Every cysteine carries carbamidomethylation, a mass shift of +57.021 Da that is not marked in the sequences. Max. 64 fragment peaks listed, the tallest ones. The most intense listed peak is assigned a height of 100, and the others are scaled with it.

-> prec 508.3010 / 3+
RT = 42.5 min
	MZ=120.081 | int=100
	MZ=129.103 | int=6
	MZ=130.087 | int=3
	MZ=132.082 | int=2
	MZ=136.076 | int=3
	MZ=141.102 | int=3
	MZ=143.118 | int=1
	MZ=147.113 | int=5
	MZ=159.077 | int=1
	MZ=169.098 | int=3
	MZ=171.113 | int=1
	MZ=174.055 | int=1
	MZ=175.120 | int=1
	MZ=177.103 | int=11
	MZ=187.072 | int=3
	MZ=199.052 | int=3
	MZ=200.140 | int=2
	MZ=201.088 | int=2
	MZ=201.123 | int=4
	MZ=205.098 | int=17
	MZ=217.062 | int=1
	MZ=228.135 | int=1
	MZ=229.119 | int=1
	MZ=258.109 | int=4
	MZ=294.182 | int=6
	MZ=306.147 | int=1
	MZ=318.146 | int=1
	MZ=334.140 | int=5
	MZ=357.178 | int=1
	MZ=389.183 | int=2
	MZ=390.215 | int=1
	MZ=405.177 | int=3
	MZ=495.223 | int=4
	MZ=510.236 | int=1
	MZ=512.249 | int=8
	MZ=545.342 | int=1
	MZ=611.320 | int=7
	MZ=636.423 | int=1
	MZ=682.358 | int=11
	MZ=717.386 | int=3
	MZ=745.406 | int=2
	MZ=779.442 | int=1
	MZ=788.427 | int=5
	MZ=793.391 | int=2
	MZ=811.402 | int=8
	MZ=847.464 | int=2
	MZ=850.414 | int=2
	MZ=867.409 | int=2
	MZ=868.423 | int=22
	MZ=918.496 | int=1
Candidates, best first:
1. RLIPGVAAPAFPGTR - 50%
Precursor neutral mass: 1521.881 Da
Marked peaks: 120.081 is imm(F); 745.406 is y7; 228.135 is internal GVA; 175.120 is y1; 636.423 is b6

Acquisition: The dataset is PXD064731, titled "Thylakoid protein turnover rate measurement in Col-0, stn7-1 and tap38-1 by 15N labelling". Organism(s): Arabidopsis thaliana. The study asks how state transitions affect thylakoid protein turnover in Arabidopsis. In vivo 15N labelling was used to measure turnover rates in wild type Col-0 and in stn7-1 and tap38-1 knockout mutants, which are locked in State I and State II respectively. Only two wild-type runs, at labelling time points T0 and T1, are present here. Sample conditions: strain: Col-0; genotype: wild type; treatment: 15N metabolic labelling. Protease for the digest: trypsin. Fragmentation was carried out by HCD, with Orbitrap Exploris 240 as the instrument.